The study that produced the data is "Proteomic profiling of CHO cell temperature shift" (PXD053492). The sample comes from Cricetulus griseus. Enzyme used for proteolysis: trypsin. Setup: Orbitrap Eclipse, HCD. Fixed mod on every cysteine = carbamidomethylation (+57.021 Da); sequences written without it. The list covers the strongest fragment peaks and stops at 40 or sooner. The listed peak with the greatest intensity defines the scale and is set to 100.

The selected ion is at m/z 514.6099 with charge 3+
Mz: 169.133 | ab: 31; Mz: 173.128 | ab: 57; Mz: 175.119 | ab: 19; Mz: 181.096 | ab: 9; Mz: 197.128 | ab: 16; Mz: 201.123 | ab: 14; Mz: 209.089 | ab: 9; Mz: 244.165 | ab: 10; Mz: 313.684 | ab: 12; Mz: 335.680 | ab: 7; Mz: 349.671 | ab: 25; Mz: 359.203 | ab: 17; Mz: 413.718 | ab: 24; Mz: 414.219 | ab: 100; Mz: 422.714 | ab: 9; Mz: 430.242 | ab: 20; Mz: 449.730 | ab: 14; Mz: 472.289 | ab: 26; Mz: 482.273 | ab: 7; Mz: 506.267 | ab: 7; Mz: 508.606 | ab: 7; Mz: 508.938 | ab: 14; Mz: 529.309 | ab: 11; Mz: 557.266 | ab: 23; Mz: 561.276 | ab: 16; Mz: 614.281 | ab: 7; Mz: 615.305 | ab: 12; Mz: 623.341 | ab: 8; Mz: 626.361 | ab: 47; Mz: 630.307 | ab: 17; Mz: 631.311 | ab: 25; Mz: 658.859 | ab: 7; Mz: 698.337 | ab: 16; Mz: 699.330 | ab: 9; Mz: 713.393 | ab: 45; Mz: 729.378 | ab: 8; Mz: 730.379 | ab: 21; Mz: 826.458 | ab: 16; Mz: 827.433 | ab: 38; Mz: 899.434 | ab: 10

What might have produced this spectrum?
QPAGPQHISPVAPSR
Confidence: 99%
Alternatives: none found

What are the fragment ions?
175.119 [y1], 209.089 [b2-NH3], 313.684 [y6^2], 349.671 [b7-H2O^2], 359.203 [y3], 430.242 [y4], 449.730 [b9-H2O^2], 482.273 [y9^2], 508.606 [parent-H2O^3], 508.938 [parent-NH3^3], 529.309 [y5], 561.276 [b6-H2O], 623.341 [y12^2], 626.361 [y6], 658.859 [y13^2], 698.337 [b7-H2O], 713.393 [y7], 899.434 [b9-NH3]

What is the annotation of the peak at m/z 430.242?
Assignment for m/z 430.242: y4, i.e. the last 4 residues (APSR), charge 1+.

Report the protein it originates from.
ADAM metallopeptidase domain 9 (A0A8C2N4U5), residues 765 to 779; it is shared, with other genes numbering 2.